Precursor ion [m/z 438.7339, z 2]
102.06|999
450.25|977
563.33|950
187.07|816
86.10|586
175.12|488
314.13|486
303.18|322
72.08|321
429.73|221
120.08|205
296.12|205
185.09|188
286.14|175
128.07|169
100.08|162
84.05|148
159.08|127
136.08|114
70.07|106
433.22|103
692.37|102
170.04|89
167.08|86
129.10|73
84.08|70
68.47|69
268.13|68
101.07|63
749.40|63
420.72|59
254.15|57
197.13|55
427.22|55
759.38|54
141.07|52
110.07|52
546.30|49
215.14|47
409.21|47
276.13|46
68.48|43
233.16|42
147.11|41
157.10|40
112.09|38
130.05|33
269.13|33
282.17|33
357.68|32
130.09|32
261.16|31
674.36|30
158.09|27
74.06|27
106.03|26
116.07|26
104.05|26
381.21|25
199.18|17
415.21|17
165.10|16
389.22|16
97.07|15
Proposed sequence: [Formyl]-VGELFQR
Conf.: probable, 90%
Chemical formula: C39H61N11O12
Precursor error: +3.6 ppm
Cleavages seen: 6 of 6
Residues the ladder does not order: none
Explained peaks: 72.08 is imm. V, 84.05 is imm. E-H2O, 86.10 is imm. L/I, 100.08 is a1, 101.07 is imm. Q, 102.06 is imm. E, 112.09 is imm. R-NH3, 120.08 is imm. F, 128.07 is b1, 157.10 is a2, 158.09 is y1-NH3, 159.08 is int(GE-CO), 167.08 is b2-H2O, 175.12 is y1, 185.09 is b2, 187.07 is int(GE), 233.16 is int(LF-CO), 261.16 is int(LF), 276.13 is int(FQ), 282.17 is y4^2, 286.14 is a3, 296.12 is b3-H2O, 303.18 is y2, 314.13 is b3, 389.22 is int(LFQ), 409.21 is b4-H2O, 427.22 is b4, 429.73 is parent-H2O^2, 433.22 is y3-NH3, 450.25 is y3, 546.30 is y4-NH3, 563.33 is y4, 674.36 is y5-H2O, 692.37 is y5, 749.40 is y6

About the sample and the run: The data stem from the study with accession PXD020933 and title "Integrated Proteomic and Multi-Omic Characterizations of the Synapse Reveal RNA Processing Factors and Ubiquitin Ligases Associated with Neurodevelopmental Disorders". The study covers Homo sapiens and Mus musculus. The study maps the composition of the excitatory synapse by proteomics of postsynaptic density (PSD) preparations from human iPSC-derived induced neurons and third-trimester fetal human cortex. It also maps the interactors of the neurodevelopmental disorder proteins CUL3 and DDX3X by immunoprecipitation from adult mouse cortex, with IgG as control. The sample: strain: hiPSC-derived induced neurons; material: induced neurons; time: 3 weeks; extract: postsynaptic density fraction. Proteins were proteolysed with trypsin. Setup: Q Exactive, HCD.